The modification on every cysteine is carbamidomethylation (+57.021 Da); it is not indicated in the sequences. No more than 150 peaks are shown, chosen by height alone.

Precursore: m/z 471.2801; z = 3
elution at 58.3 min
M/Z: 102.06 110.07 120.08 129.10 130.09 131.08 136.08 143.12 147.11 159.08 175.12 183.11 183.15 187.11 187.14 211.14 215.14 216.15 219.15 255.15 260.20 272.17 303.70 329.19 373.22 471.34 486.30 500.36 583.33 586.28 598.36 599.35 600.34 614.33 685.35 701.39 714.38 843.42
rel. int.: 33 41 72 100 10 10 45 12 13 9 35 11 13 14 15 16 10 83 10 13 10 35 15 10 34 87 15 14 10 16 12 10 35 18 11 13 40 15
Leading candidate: LKQLDLTNLTPR
Confidence: 98%
Not ruled out: -
Modifications: none
Formula: C62H110N18O19
Calculated monoisotopic mass: 1410.8195 Da
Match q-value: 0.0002
Protein match: DNA mismatch repair protein MutS (mutS, Q8DRW8)
Protein positions: 825-836
Measured neutral mass: 1410.818 Da
Residues the ladder does not order: L1-D5
Interpreted peaks: 600.34 is y5, 175.12 is y1, 272.17 is y2, 373.22 is y3, 486.30 is y4, 255.15 is y2-17, 701.39 is y6, 598.36 is b5, 583.33 is y5-17

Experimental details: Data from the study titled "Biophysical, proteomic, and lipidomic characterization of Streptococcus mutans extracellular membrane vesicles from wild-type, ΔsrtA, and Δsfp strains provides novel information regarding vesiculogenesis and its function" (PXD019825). Sample from Streptococcus mutans serotype C. Conditions of this sample: material: cytoplasmic membrane; medium: Terleckyj defined medium; genotype: srtA deletion. Digestion was done with trypsin. Data were collected on Q Exactive HF.